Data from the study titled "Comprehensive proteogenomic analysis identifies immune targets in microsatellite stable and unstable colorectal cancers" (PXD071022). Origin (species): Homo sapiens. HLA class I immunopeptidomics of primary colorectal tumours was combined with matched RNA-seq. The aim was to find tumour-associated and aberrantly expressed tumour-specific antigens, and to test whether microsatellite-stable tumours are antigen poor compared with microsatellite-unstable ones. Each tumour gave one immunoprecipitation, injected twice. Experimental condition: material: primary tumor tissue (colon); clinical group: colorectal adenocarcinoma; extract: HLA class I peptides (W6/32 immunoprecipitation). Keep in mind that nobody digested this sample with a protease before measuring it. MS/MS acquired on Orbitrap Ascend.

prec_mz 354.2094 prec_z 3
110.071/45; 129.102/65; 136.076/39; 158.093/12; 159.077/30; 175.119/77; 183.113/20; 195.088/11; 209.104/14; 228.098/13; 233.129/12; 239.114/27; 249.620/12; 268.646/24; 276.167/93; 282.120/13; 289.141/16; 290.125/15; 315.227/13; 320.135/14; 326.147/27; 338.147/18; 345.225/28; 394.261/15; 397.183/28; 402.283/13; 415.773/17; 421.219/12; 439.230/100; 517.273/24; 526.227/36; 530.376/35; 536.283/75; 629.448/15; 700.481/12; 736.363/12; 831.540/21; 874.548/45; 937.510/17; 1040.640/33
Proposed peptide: DASSAVKVKR
How sure: very high, 99%
PTMs: none
Theoretical neutral mass: 1059.6037 Da
Mass error: +2.6 ppm
Intensity explained: 23%
Backbone bonds with an ion: 7 of 9
Observed mass: 1059.606 Da
Order taken from the database: D1-A2, V8-K9
Marked peaks: 158.09 is y1-NH3; 159.08 is a2; 175.12 is y1; 315.23 is y5++; 394.26 is y7++; 402.28 is y3; 530.38 is y4; 629.45 is y5; 700.48 is y6; 874.55 is y8
Apparently also in the isolation window: STHAEPYTR [z=3] - 276.17 is y2; 326.15 is b3; 397.18 is b4; 439.23 is y3; 526.23 is b5; 536.28 is y4; 736.36 is y6